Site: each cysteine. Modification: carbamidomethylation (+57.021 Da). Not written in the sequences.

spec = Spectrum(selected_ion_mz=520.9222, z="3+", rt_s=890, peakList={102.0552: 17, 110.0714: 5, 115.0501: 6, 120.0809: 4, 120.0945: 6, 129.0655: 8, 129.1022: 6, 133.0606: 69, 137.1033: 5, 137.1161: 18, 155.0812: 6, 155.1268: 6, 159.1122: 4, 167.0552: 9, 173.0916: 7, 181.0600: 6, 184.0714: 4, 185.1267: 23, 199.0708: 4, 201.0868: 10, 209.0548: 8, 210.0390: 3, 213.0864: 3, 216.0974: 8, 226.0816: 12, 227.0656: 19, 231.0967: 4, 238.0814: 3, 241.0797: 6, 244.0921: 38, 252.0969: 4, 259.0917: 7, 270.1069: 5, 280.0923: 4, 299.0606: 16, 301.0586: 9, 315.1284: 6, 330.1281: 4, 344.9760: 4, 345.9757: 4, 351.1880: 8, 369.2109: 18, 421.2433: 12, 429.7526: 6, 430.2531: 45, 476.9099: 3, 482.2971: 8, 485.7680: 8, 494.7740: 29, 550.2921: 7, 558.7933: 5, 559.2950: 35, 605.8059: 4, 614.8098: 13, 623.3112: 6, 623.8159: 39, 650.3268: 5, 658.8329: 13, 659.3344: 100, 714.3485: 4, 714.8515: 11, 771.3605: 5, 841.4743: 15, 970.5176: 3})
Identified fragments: [(185.1267, "y1"), (369.2109, "y3"), (482.2971, "y4"), (430.2531, "y7^2"), (494.7740, "y8^2"), (559.2950, "y9^2"), (623.8159, "y10^2"), (659.3344, "y11^2"), (244.0921, "b2"), (315.1284, "b3"), (421.2433, "y7-18^2"), (485.7680, "y8-18^2"), (550.2921, "y9-18^2"), (614.8098, "y10-18^2"), (650.3268, "y11-18^2"), (714.8515, "y12-17^2"), (226.0816, "b2-18"), (227.0656, "b2-17"), (216.0974, "a2"), (173.0916, "internal AE-28"), (201.0868, "internal AE"), (231.0967, "internal EE-28"), (241.0797, "internal EE-18"), (259.0917, "internal EE"), (330.1281, "internal AEE"), (102.0552, "E immonium")]
Plausible peptides:
- DQAEEEPNR(+10.01)IPSR(+10.01) [99%]
Elemental formula: C50[13C]12H101N13[15N]8O25
Theoretical neutral mass: 1559.7443 Da
Cleavages seen: 8 of 12
Species: Homo sapiens
Observed mass: 1559.745 Da
Order not shown by the fragments: D1-Q2, P7-R9, P11-S12

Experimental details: The sample was obtained from Homo sapiens. Digestion: trypsin. The measurements used Q Exactive as the mass spectrometer and HCD for fragmentation.